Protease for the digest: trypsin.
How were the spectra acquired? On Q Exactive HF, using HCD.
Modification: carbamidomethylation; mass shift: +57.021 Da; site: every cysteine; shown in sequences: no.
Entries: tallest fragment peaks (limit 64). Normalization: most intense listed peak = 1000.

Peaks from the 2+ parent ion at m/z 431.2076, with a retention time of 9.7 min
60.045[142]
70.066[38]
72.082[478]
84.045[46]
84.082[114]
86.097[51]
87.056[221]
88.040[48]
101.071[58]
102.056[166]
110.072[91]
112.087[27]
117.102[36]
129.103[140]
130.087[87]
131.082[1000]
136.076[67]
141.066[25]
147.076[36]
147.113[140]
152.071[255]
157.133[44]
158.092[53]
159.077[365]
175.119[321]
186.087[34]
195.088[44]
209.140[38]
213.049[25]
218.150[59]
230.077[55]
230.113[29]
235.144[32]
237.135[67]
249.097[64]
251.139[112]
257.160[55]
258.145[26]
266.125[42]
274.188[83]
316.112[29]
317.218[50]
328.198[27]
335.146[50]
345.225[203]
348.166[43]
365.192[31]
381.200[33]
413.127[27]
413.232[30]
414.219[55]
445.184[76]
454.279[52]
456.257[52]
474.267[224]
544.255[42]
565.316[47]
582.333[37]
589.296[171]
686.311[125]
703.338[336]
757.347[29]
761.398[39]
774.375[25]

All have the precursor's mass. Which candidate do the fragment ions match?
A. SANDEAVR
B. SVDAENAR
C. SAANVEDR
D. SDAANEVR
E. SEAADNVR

A. Matches among the b and y ions: 8 for A, 2 for B, 5 for C, 3 for D and 3 for E.

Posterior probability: 0.99
Annotation:
* 60.045 = a1
* 72.082 = immonium V
* 84.045 = immonium E-H2O
* 87.056 = immonium N
* 88.040 = immonium D
* 102.056 = immonium E
* 112.087 = immonium R-NH3
* 131.082 = a2
* 141.066 = b2-H2O
* 158.092 = y1-NH3
* 159.077 = b2
* 175.119 = y1
* 186.087 = int AN
* 230.077 = int ND
* 257.160 = y2-NH3
* 274.188 = y2
* 316.112 = int DEA
* 328.198 = y3-NH3
* 345.225 = y3
* 456.257 = y4-H2O
* 474.267 = y4
* 589.296 = y5
* 686.311 = y6-NH3
* 703.338 = y6
* 757.347 = y7-NH3
* 774.375 = y7